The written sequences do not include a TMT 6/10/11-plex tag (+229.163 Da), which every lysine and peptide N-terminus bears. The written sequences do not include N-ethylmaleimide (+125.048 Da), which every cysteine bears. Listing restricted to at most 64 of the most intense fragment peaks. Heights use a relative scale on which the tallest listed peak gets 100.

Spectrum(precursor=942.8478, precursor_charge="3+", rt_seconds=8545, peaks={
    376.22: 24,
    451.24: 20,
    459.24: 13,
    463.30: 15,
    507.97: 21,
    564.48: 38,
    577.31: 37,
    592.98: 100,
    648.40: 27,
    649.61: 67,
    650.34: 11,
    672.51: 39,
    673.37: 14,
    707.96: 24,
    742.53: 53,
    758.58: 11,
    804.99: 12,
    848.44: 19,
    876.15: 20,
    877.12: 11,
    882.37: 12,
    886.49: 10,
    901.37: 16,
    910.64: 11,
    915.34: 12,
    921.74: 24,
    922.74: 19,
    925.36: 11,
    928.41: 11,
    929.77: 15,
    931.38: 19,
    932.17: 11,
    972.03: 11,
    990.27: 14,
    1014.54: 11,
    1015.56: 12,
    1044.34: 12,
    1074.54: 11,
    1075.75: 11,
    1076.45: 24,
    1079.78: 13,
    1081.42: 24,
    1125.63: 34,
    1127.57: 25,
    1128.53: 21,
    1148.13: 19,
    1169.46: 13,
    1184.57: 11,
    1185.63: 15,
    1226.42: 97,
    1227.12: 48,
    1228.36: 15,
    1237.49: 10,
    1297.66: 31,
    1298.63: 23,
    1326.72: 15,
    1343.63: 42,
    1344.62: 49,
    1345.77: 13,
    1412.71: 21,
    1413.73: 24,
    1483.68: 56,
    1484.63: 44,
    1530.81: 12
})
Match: SAAPVMDLLGLDAPVACSIANSK (confidence 99%)
Modified residues: only the fixed ones
Calculated monoisotopic mass: 2825.5073 Da
Backbone bonds with an ion: 14 of 22
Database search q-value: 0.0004
Species: Mus musculus
Order not fixed by the main ion series: S1-A3, P4-D7, P14-A16, S18-I19
Ion assignments: 376.22 -> y_1 +K; 463.30 -> y_2 +S; 577.31 -> y_3 +N; 648.40 -> y_4 +A; 848.44 -> y_6 +SI; 1076.45 -> y_7 +C; 1343.63 -> y_10 +PVA; 672.51 -> y_10++; 707.96 -> y_11++ +A; 459.24 -> b_3 +SAA; 901.37 -> b_7; 1014.54 -> b_8 +L; 1127.57 -> b_9 +L; 564.48 -> b_9++; 592.98 -> b_10++ +G; 1297.66 -> b_11 +L; 649.61 -> b_11++; 1412.71 -> b_12 +D; 1483.68 -> b_13 +A; 742.53 -> b_13++; 876.15 -> b_16++ +PVA; 990.27 -> b_17++ +C; 1125.63 -> b_20++ +SIA; 1226.42 -> b_22++ +NS; 1184.57 -> b_10 or y_20++; 1128.53 -> b_9 iso1; 1298.63 -> b_11 iso1; 1484.63 -> b_13 iso1

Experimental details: The sample analysed here came from Mus musculus. Cleaved with trypsin. MS2 spectra: CID, acquired on LTQ Orbitrap Velos. Low-resolution MS/MS; allow 0.5 m/z on fragment masses.